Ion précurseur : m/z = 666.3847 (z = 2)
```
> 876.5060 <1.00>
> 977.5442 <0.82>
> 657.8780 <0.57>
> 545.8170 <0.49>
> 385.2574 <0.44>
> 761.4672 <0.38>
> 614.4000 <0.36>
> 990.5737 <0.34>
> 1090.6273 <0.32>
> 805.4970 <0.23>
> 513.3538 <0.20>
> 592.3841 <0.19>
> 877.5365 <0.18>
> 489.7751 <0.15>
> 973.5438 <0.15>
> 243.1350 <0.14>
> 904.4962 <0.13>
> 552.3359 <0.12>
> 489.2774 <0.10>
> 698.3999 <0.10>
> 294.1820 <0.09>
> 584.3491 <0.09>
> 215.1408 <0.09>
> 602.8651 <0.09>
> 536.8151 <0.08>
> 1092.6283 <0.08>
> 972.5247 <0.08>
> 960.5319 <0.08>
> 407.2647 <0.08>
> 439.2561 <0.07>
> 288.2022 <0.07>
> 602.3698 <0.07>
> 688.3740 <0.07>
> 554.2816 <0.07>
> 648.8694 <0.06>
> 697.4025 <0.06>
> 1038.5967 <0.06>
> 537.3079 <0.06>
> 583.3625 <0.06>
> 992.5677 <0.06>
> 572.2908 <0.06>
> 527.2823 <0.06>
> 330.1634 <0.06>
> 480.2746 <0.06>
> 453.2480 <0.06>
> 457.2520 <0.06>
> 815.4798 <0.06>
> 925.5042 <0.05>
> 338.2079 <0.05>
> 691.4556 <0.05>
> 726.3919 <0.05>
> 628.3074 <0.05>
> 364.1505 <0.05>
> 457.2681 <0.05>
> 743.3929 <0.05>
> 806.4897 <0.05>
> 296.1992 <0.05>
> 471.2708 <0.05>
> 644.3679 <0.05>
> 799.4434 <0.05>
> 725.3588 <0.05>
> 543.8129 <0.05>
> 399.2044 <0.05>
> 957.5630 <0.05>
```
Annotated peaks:
y2: 294.18
y3: 407.26
y4: 592.38
y5: 691.46
y6: 805.50
y8: 990.57
y9 2+: 552.34
b5: 527.28
b8: 925.50
b9: 1038.60
y8-NH3: 973.54
y9-NH3 2+: 543.81
parent-NH3 2+: 657.88
Peptide call: DLLNANVK[Carbamidomethyl]IFK
Confidence: 90%
Molecular formula: C61H102N16O17
Theoretical neutral mass: 1330.7609 Da
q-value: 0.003
Precursor neutral mass: 1330.755 Da

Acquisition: The sample originates from Adineta vaga. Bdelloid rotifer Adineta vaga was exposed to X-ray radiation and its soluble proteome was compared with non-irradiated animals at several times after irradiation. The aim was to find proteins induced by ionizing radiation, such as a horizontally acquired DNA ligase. The sample: material: whole animal soluble protein extract. The digesting enzyme was trypsin. Analysis was carried out on timsTOF Pro.